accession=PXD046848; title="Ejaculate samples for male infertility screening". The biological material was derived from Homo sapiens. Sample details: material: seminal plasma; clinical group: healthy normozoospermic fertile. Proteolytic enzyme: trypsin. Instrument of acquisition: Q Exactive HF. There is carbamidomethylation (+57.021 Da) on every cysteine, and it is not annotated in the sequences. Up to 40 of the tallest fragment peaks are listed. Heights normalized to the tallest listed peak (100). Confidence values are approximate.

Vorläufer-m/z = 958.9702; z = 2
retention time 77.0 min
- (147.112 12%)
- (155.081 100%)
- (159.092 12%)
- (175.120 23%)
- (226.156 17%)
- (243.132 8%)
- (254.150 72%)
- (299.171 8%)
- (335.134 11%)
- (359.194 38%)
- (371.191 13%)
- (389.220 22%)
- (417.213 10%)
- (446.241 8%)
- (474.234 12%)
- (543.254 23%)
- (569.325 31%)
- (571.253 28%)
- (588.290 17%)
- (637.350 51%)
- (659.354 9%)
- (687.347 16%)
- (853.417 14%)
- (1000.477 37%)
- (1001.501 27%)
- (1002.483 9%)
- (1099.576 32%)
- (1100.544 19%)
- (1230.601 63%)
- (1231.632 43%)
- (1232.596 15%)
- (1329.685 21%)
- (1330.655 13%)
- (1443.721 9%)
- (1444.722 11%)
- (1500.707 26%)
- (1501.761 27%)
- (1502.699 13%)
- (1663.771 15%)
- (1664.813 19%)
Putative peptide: PGVYGNVMVFTDWIYR
How sure: 99%
Other contenders: n/a
Modifications: none | Formula: C91H129N21O23S | Calculated monoisotopic mass: 1915.9291 Da | Matched intensity: 65% | Bond coverage: 11 of 15 | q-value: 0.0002 | From protein: Transmembrane protease serine 2 (TMPRSS2, O15393) | Protein positions: 471-486 | Stretches of unproven order: P1-G2, T11-D12, W13-Y15
Peaks accounted for: 175.120: y1, 637.350: y4, 853.417: y6, 1000.477: y7, 1099.576: y8, 1230.601: y9, 1329.685: y10, 1443.721: y11, 1500.707: y12, 1663.771: y13, 155.081: b2, 254.150: b3, 417.213: b4, 474.234: b5, 687.347: b7, 571.253: b6-NH3, 226.156: a3, 389.220: a4, 446.241: a5, 659.354: a7, 335.134: YGN internal, 159.092: immonium W, 1444.722: y11 isotope